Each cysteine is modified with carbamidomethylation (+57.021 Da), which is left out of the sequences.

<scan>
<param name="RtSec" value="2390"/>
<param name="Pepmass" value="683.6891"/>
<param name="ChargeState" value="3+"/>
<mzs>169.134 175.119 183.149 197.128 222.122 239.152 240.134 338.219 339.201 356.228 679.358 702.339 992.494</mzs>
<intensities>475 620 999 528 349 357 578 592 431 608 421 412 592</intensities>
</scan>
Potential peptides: {"KQVPVLGGYDPTDYGQRR": "60%"}
Precursor neutral mass: 2048.045 Da
Ions assigned:
m/z 175.119: y(1)
m/z 679.358: y(5)
m/z 992.494: y(8)
m/z 356.228: b(3)
m/z 239.152: b(2)-H2O
m/z 240.134: b(2)-NH3
m/z 338.219: b(3)-H2O
m/z 339.201: b(3)-NH3
m/z 169.134: internal VP-CO
m/z 197.128: internal VP

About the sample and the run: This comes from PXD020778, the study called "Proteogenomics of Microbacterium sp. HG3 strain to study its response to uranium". Sample from Microbacterium sp. Recorded for this sample: strain: HG3. Proteolytic enzyme: trypsin. Spectra were acquired on Q Exactive HF.